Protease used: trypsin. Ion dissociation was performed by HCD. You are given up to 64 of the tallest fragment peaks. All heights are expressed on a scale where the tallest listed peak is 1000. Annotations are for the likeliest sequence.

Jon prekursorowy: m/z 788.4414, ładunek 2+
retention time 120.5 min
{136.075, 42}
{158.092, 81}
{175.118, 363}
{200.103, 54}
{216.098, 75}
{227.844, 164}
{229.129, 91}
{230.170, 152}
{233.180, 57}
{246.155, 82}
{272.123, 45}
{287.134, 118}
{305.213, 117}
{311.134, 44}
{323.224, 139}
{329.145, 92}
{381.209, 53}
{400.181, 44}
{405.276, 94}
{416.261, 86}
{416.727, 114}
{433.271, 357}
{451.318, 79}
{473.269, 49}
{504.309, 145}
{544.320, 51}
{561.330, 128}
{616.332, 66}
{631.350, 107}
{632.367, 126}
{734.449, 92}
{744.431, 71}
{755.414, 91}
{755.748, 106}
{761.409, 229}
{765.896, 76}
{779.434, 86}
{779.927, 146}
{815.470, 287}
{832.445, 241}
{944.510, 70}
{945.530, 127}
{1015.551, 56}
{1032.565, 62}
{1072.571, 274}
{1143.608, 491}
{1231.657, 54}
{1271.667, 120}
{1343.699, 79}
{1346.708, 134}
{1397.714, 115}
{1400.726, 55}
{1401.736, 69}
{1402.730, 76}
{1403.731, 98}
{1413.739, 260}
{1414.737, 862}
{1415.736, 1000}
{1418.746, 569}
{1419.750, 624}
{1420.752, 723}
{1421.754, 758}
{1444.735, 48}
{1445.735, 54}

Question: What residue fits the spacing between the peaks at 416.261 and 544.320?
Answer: Subtraction gives 128.059, which matches the residue mass of glutamine (Q) (128.059).

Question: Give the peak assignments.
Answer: {"175.118": "y1+", "246.155": "y2+", "416.261": "y4+", "544.320": "y5+", "631.350": "y6+", "744.431": "y7+", "815.470": "y8+", "944.510": "y9+", "1015.551": "y10+", "1072.571": "y11+", "1143.608": "y12+", "433.271": "b1+", "504.309": "b2+", "561.330": "b3+", "632.367": "b4+", "761.409": "b5+", "832.445": "b6+", "945.530": "b7+", "1032.565": "b8+", "1231.657": "b10+", "158.092": "y1-NH3+", "229.129": "y2-NH3+", "405.276": "a1+", "779.434": "prec-H2O++", "779.927": "prec-NH3++", "200.103": "internal AGA", "272.123": "internal AEA", "287.134": "internal SQA", "329.145": "internal AGAE", "305.213": "tag ion"}

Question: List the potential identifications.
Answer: (tmtpro)-QAGAEALSQAVAR
Confidence: 99%